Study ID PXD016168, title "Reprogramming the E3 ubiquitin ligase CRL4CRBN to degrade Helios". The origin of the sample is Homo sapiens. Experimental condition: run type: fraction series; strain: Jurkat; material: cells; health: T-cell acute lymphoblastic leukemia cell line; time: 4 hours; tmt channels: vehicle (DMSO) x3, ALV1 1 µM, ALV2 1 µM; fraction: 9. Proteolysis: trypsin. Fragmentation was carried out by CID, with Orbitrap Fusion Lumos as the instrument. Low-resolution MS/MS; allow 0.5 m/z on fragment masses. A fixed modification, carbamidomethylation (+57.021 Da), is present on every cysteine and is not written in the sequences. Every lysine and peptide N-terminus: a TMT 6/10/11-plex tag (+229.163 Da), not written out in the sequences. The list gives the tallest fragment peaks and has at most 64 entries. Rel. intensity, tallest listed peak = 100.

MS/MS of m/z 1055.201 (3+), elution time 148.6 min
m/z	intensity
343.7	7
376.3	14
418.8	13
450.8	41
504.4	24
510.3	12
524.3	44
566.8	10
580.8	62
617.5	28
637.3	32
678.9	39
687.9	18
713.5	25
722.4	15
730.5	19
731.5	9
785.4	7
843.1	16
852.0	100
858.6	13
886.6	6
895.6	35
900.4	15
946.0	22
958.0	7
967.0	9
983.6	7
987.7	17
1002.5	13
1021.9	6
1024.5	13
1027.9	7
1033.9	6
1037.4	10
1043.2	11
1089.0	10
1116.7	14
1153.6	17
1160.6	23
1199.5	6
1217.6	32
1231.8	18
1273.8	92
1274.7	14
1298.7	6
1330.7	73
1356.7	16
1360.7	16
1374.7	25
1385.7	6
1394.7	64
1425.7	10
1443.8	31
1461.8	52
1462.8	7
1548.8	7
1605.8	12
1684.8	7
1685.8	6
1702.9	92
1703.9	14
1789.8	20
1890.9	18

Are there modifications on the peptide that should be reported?
Yes, it has oxidation on M1.

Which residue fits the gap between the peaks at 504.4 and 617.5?
Gap: 113.1 | Match: leucine or isoleucine (L/I) | Residue mass: 113.1

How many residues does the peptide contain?
Peptide length = 24 residues.

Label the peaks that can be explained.
y13(2+) or b14(2+) 852.0; b21(2+) or b9 1273.8; y13 or b14 1702.9; b22(2+) 1330.7; b23(2+) or y23(2+) 1394.7; b8(2+) 580.8; y10 or b11 1461.8; b7(2+) 524.3; b6(2+) 450.8; y14(2+) 895.6; b20(2+) 1217.6; b9(2+) 637.3; b11-H2O or y10-H2O 1443.8; y3 617.5; b10 1374.7; y4-NH3 713.5; y2 504.4; b8 1160.6; y15(2+) 946.0; y14 1789.8; y4 730.5; y8 1231.8; b10(2+) 687.9; y15 1890.9; y6 987.7; b19(2+) 1153.6; b14-H2O(2+) or y13-H2O(2+) 843.1; y9 1360.7; b10-H2O or y22-H2O(2+) 1356.7; b11-H2O(2+) or y10-H2O(2+) 722.4; b6 900.4; y1 376.3; y7 1116.7; b17(2+) 1024.5; y16(2+) 1002.5; y5 858.6; y12 1605.8; b18(2+) 1089.0; y4 iso1 731.5; b16(2+) 967.0; y11 1548.8; b16-H2O(2+) 958.0; b5 785.4; b4(2+) 343.7; y14-H2O(2+) 886.6

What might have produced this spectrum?
  M(ox)GHDVDFLITSPGSTEDEEQLLQK	99%

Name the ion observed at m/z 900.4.
That's b6 at m/z 900.4, in other words the first 6 residues (MGHDVD), charge 1+.

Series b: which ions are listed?
b4, b5, b6, b7, b8, b9, b10, b16, b17, b18, b19, b20 and b22.

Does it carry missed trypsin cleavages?
Zero.

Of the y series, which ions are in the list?
y1, y2, y3, y4, y5, y6, y7, y8, y9, y11, y12, y14, y15 and y16.